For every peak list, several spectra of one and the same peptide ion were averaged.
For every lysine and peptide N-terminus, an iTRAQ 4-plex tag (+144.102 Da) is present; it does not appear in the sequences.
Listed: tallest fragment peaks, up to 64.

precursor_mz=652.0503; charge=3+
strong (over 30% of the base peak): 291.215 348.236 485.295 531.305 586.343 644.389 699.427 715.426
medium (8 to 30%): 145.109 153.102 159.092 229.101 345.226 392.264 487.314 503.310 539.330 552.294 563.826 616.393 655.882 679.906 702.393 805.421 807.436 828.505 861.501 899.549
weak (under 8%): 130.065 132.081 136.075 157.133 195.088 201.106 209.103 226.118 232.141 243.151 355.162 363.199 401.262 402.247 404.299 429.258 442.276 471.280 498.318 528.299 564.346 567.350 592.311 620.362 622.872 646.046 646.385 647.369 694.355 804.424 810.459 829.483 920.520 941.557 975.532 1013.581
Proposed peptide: SLWLALANLELTHGK
Confidence in the match: 0.99
Monoisotopic mass: 1953.1291 Da
Bond coverage: 13 of 14
Residues the ladder does not order: L9-E10
Fragment assignments: 348.236: y2 | 715.426: b5 | 586.343: y4 | 485.295: y3 | 644.389: b4 | 699.427: y5 | 531.305: b3 | 291.215: y1 | 503.310: a3 | 828.505: b6 | 145.109: tag ion | 899.549: b7 | 345.226: b2 | 616.393: a4 | 563.826: y9++ | 655.882: y11++ | 159.092: W immonium | 528.299: y8++ | 620.362: y10++ | 232.141: b1 | 1013.581: b8 | 941.557: y7 | 646.385: p-H2O+++ 13C | 243.151: y3++ | 810.459: y6-H2O | 646.046: p-H2O+++ | 195.088: int HG | 647.369: y11-NH3++ | 471.280: y7++

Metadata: In terms of species, the sample is from Plasmodium falciparum. These are HCD spectra.